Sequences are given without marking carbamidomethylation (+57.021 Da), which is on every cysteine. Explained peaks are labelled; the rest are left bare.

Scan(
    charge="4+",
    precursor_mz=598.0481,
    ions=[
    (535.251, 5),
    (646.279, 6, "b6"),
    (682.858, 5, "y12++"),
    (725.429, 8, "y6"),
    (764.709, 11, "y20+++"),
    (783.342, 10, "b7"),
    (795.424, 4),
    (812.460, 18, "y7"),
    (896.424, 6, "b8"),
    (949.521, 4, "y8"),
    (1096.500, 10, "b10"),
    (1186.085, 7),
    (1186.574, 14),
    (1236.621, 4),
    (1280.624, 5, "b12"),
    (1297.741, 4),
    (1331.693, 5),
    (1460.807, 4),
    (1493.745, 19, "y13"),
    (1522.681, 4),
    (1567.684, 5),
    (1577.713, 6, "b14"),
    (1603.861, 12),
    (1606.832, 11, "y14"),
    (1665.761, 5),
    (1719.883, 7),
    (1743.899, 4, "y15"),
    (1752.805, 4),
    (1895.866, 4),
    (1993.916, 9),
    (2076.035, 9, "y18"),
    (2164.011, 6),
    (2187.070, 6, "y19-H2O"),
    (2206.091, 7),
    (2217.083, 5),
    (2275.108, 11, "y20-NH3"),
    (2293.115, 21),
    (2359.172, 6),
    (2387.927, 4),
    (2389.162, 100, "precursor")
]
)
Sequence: PSEGFQHIEALACHSSLQIHK
P(correct): 99%
Next best: none close
Theoretical neutral mass: 2388.1645 Da
Bond coverage: 11 of 20
Protein: Predicted gene 6871 (Gm6871, L7N248)
Species: Mus musculus

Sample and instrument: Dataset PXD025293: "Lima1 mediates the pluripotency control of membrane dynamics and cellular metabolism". This one is from Mus musculus. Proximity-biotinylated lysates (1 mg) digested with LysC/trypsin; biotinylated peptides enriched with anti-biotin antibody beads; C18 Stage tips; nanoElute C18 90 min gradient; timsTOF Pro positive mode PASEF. Proteins were subjected to digestion with trypsin. Measurements were performed with timsTOF Pro as the instrument. Fragment m/z values are singly charged equivalents where a charge could be assigned, and as recorded otherwise.